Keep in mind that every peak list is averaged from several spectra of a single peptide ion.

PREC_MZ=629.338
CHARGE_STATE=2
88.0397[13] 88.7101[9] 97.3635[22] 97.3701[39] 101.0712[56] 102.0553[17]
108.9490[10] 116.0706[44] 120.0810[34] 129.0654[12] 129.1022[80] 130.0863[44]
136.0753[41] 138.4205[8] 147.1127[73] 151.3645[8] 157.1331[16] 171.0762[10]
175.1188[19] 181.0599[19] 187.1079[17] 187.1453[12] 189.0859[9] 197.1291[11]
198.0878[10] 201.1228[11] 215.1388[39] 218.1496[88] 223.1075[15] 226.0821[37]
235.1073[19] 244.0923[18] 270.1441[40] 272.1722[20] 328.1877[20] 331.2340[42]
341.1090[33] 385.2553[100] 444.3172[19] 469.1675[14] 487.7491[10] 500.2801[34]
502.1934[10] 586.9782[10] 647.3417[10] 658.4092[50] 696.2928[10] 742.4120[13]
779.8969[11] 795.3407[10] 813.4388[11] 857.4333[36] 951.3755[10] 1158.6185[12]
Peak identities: 175.1188: y(1) +R, 272.1722: y(2) +P, 385.2553: y(3) +L, 500.2801: y(4) +N[Deamidated], 742.4120: y(6) +LE, 857.4333: y(7) +D, 1158.6185: y(10) +STL, 187.1079: b(2) +VS, 270.1441: b(3)-H2O, 88.0397: immonium D, 102.0553: immonium E
First choice: VSTLDLEN[Deamidated]LPR (0.99)
Modified residues: deamidation on N8; Elemental formula: C54H92N14O20; Explained intensity: 23%; Cleavages seen: 8 of 10; Protein match: Asparagine--tRNA ligase (asnS, P0A8M0); Location: 179-189; Order not shown by the fragments: T3-L4, L6-E7

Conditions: Sample origin: Escherichia coli. The peptide ions were fragmented by HCD.